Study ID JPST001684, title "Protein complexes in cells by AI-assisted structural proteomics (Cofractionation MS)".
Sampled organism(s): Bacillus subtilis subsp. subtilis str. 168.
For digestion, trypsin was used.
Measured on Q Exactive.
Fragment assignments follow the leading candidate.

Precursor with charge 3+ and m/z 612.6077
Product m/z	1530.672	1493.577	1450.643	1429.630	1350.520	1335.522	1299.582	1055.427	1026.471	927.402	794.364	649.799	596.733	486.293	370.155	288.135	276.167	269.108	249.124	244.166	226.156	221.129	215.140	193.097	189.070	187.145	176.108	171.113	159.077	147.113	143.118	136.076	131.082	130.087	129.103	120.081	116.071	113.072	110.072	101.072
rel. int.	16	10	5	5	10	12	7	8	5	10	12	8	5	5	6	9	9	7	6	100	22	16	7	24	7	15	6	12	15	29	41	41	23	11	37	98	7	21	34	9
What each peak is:
147.113 → y1
244.166 → y2
486.293 → y4
649.799 → y10++
1429.630 → y11
1530.672 → y12
159.077 → b2
1350.520 → b11
1493.577 → b12
129.103 → y1-H2O
130.087 → y1-NH3
226.156 → y2-H2O
288.135 → b3-H2O
131.082 → a2
221.129 → internal-TF-CO
249.124 → internal-TF
269.108 → internal-MH
370.155 → internal-TMH
110.072 → immonium H
120.081 → immonium F
136.076 → immonium Y
Shortlist:
1) GTFTMHMDHYEE[Methyl]VPK, 85%
Molecular formula: C81H118N20O25S2
Precursor error: -0.3 ppm
Bond coverage: 8 of 14
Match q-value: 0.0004
Source protein: Elongation factor G (fusA, P80868)
Protein positions: 665-679
Neutral mass: 1834.801 Da